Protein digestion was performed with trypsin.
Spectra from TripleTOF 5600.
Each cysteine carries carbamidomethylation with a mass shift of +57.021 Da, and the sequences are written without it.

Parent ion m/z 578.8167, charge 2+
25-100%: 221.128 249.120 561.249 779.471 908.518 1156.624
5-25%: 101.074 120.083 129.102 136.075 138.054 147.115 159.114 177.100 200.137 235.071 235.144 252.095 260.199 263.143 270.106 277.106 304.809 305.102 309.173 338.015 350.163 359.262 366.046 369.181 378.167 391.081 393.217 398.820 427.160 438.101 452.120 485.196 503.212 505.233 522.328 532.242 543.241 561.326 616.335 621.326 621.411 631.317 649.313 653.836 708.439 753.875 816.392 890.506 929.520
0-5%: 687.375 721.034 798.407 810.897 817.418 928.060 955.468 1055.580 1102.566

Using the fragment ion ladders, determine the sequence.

The precursor, m/z 578.8167 with charge state 2+, has neutral mass 1155.619 Da.

y-ion series, C-terminus onward, starting at 19.018 (water plus a proton):
y1 147.115: +128.097 = K
y2 260.199: +113.084 = L/I
y3 359.262: +99.063 = V
y4 522.328: +163.066 = Y
y6 708.439: +186.111 = a gap that could be S + V
y7 779.471: +71.032 = A
y8 908.518: +129.047 = E
y9 1055.580: +147.062 = F
Subtract the last y ion from the whole peptide (MH+): 101.05 = T

The b series goes from the N-terminus, and its starting value is a proton (1.007):
b2 249.120: +248.113 = a gap that could be F + T
b3 378.167: +129.047 = E

The steps fix TFEA<186.111>YVLK, where a mass stands for residues that they leave open. L is written for L/I.

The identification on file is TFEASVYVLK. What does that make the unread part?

SV accounts for the 186.111 gap (calc. 186.100).
Calculated mass 1155.618 Da; observed 1155.619 Da.

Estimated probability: 0.99
Assignments: {"imm(F)": 120.08, "y1-H2O+": 129.10, "imm(Y)": 136.08, "y1+": 147.12, "a2+": 221.13, "b2+": 249.12, "y2+": 260.20, "y3+": 359.26, "b3+": 378.17, "y4+": 522.33, "y6+": 708.44, "y7+": 779.47, "y8-H2O+": 890.51, "y8+": 908.52, "y9+": 1055.58, "prec+": 1156.62}